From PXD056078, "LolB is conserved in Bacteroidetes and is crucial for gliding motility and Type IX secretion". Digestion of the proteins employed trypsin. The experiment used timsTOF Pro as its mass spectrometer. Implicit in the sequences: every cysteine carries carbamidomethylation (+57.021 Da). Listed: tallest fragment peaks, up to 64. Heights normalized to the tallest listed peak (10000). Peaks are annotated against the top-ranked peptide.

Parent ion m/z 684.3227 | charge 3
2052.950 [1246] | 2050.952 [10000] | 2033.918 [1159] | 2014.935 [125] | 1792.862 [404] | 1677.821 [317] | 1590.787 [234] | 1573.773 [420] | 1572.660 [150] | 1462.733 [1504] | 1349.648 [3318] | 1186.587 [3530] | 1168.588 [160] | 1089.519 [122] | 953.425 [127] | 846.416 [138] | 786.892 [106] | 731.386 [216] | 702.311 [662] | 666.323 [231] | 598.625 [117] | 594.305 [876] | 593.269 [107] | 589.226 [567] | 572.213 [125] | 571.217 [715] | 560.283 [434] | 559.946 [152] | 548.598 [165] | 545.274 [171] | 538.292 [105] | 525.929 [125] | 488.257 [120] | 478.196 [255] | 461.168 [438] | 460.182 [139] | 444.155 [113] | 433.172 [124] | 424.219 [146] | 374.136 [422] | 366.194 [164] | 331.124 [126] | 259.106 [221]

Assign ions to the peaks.
424.219 -> y4 | 731.386 -> y7 | 366.194 -> y7++ | 846.416 -> y8 | 1089.519 -> y10 | 545.274 -> y10++ | 1186.587 -> y11 | 1349.648 -> y12 | 1462.733 -> y13 | 1590.787 -> y14 | 1677.821 -> y15 | 559.946 -> y15+++ | 1792.862 -> y16 | 259.106 -> b2 | 374.136 -> b3 | 461.168 -> b4 | 589.226 -> b5 | 702.311 -> b6 | 1168.588 -> y11-H2O | 666.323 -> y12-H2O++ | 1573.773 -> y14-NH3 | 786.892 -> y14-H2O++ | 571.217 -> b5-H2O | 433.172 -> a4 | 2050.952 -> precursor | 331.124 -> int DSQ | 478.196 -> int FDSQ | 593.269 -> int PDKDH

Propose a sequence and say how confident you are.
(pyro)-QFDSQIYPDKDHGIYGGK
Posterior probability: 99%